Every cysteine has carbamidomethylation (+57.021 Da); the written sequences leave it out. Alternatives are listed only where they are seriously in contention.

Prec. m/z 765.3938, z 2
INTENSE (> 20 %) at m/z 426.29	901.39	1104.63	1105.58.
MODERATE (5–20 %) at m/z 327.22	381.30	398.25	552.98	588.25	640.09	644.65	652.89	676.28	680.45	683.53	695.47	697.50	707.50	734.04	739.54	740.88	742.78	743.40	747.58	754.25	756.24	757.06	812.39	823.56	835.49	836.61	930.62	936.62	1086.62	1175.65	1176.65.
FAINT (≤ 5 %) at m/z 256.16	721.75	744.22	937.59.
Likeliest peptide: VAALAPATGAGGSGASGSK
Estimated probability: 90%
Chemical formula: C63H108N20O24 | Cleavages seen: 7 of 18 | Observed mass: 1528.773 Da
Fragment assignments:
mz,ion
707.50,y9
835.49,y11
936.62,y12
1104.63,y14
552.98,y14 2+
1175.65,y15
588.25,y15 2+
680.45,y17 2+
426.29,b5
695.47,b8
823.56,b10
937.59,b12
1086.62,y14-H2O
327.22,a4
398.25,a5
756.24,parent-H2O 2+
836.61,y11 M+1
1105.58,y14 M+1
1176.65,y15 M+1

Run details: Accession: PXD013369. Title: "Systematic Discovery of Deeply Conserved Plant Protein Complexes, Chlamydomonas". Derived from Chlamydomonas reinhardtii. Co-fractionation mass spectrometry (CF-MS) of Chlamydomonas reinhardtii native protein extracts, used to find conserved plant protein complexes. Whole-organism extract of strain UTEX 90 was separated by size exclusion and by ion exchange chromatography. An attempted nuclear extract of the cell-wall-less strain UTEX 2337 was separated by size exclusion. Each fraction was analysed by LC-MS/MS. Conditions of this sample: run type: fraction series; strain: UTEX 2337 (cell wall-less); material: whole cells; extract: nuclear extract (CelLytic PN kit); method: size exclusion fractionation (BioSep-SEC-s4000), Orbitrap Fusion; fraction: 34. Cleaved with trypsin. Fragment tolerance: 0.5 m/z.